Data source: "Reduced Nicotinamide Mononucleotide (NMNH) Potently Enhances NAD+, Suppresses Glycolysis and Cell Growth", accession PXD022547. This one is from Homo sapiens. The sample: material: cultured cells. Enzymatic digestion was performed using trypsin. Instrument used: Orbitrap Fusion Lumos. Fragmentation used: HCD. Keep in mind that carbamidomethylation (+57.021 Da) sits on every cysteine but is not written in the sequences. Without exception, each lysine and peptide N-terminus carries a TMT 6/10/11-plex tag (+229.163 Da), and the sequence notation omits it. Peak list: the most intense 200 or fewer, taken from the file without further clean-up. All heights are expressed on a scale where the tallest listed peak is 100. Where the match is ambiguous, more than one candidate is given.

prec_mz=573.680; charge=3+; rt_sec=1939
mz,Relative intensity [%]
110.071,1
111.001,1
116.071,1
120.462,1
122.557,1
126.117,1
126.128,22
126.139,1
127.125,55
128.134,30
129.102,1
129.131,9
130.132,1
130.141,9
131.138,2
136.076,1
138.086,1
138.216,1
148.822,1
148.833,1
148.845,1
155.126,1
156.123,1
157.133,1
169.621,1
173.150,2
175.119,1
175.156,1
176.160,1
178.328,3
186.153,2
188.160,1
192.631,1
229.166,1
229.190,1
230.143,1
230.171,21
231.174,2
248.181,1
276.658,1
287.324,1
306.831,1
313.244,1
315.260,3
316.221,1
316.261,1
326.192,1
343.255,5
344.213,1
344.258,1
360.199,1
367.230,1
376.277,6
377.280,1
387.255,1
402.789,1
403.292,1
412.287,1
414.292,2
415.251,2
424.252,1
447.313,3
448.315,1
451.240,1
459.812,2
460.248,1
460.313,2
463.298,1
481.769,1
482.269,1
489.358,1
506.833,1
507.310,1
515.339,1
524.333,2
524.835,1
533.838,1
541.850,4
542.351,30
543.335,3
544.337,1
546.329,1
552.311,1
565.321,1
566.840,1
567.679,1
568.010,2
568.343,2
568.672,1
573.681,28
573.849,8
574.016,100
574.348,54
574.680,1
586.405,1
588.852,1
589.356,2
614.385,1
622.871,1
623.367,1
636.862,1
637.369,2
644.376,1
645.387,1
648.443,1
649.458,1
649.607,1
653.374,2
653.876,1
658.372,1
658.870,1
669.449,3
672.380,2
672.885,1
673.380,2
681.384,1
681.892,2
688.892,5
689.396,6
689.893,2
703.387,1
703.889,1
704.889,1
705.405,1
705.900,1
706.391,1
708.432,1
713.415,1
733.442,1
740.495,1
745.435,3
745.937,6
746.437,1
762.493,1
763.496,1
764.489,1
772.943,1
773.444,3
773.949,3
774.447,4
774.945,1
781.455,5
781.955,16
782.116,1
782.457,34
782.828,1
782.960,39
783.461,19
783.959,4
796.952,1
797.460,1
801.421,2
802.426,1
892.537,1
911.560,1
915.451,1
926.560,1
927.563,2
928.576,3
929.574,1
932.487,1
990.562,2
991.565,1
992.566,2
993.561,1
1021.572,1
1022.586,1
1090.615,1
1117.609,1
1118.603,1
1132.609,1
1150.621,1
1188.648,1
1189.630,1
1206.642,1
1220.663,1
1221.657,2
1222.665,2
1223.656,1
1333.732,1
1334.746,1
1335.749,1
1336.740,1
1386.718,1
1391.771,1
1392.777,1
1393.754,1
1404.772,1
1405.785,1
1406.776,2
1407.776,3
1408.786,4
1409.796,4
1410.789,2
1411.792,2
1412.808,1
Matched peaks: 376.277 is y(1)+ +K, 447.313 is y(2)+ +A, 402.789 is y(3)++ +K, 459.812 is y(4)++ +N, 524.333 is y(5)++ +E, 588.852 is y(6)++ +E, 653.374 is y(7)++ +E, 688.892 is y(8)++ +A, 343.255 is b(1)+ +L, 414.292 is b(2)+ +A, 543.335 is b(3)+ +E, 672.380 is b(4)+ +E, 801.421 is b(5)+ +E, 636.862 is b(7)++ +NK, 644.376 is y(7)-H2O++, 315.260 is a(1)+, 515.339 is a(3)+, 567.679 is parent-H2O+++, 568.010 is parent-NH3+++, 573.681 is parent+++, 230.171 is tag ion, 126.117 is tag reporter, 126.128 is tag reporter, 127.125 is tag reporter, 128.134 is tag reporter, 129.131 is tag reporter, 130.132 is tag reporter, 130.141 is tag reporter, 131.138 is tag reporter, 231.174 is tag ion 13C, 316.261 is a(1)+ 13C, 344.258 is b(1)+ 13C, 377.280 is y(1)+ 13C, 403.292 is y(3)++ 13C, 448.315 is y(2)+ 13C, 460.313 is y(4)++ 13C, 524.835 is y(5)++ 13C, 544.337 is b(3)+ 13C, 568.343 is parent-NH3+++ 13C, 653.876 is y(7)++ 13C, 673.380 is b(4)+ 13C, 689.396 is y(8)++ 13C, 689.893 is y(8)++ 13C2, 802.426 is b(5)+ 13C
Interpretation: LAEEENKAK (fairly confident, 90%)
Modified residues: only the fixed ones; Share of listed intensity explained: 35%; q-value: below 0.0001; From protein: Peptidyl-prolyl cis-trans isomerase FKBP4 (FKBP4, Q02790); Position in protein: 418-426; Taxon: Homo sapiens; Order not fixed by the main ion series: none